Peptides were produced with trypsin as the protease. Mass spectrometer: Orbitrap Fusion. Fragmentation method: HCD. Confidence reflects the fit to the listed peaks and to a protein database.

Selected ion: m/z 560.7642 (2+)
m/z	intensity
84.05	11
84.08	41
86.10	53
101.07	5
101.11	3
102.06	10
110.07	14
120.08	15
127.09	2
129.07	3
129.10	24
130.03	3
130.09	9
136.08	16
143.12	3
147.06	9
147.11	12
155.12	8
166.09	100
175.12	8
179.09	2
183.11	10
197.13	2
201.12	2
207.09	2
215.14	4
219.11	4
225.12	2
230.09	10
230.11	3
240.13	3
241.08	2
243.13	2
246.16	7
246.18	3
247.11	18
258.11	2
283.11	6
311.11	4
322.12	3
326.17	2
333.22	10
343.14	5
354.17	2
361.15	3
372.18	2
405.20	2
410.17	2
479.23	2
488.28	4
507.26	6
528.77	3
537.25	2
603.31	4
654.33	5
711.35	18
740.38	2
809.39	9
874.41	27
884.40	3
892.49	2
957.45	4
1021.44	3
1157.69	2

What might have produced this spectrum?
VM[+15.9949]YGFC[+71.0371]SVK (99%)

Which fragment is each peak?
84.08,imm. K-NH3
874.41,y7
129.10,y1-H2O
711.35,y6
247.11,b2
136.08,imm. Y
120.08,imm. F
147.11,y1
183.11,b2-CH4SO
333.22,y3
130.09,y1-NH3
507.26,y4
343.14,C[+71.0371]SV-H2O internal
654.33,y5
957.45,y8-CH4SO
219.11,a2
101.11,imm. K
528.77,precursor-CH4SO++
246.18,y2
1021.44,y8
361.15,C[+71.0371]SV internal
410.17,b3

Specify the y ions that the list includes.
y1, y2, y3, y4, y5, y6, y7 and y8.